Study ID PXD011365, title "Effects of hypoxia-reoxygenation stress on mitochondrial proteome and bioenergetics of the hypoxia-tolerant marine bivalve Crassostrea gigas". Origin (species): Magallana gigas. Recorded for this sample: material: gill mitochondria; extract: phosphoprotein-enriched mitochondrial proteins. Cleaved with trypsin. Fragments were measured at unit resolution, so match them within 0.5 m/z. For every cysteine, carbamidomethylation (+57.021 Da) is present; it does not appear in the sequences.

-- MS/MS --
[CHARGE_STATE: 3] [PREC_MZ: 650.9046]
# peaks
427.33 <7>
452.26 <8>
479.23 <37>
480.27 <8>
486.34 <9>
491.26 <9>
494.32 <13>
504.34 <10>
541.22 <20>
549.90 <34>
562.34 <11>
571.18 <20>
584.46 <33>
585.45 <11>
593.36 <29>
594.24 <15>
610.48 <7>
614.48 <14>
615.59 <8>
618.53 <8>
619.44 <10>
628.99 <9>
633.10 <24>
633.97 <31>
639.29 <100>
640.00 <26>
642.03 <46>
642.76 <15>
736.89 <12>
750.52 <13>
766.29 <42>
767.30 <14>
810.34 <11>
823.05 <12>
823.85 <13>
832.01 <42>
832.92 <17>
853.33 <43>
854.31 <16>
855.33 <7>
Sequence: CQYKDDCQSDGDCSGR (confidence 99%)
Elemental formula: C72H111N25O33S3
Precursor mass error: -0.9 ppm
Explained intensity: 49%
Bond coverage: 8 of 15
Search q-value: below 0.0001
Protein: DBH-like monooxygenase protein 2-like protein (CGI_10006998, K1QE34)
Position in protein: 194-209
Organism: Magallana gigas
Order taken from the database: C1-Q2, K4-D5, D10-D12, C13-R16
Interpreted peaks: 853.33 is y8; 766.29 is y7; 832.01 is y14^2; 479.23 is y4; 549.90 is b8^2; 584.46 is b9-18^2; 593.36 is b9^2; 571.18 is y10^2; 854.31 is y8 13C; 767.30 is y7 13C; 750.52 is y13^2; 736.89 is b12^2; 562.34 is b4-18 or y10-18^2; 810.34 is b6; 491.26 is y9^2; 628.99 is y11^2; 480.27 is y4 13C; 452.26 is b3; 427.33 is y8^2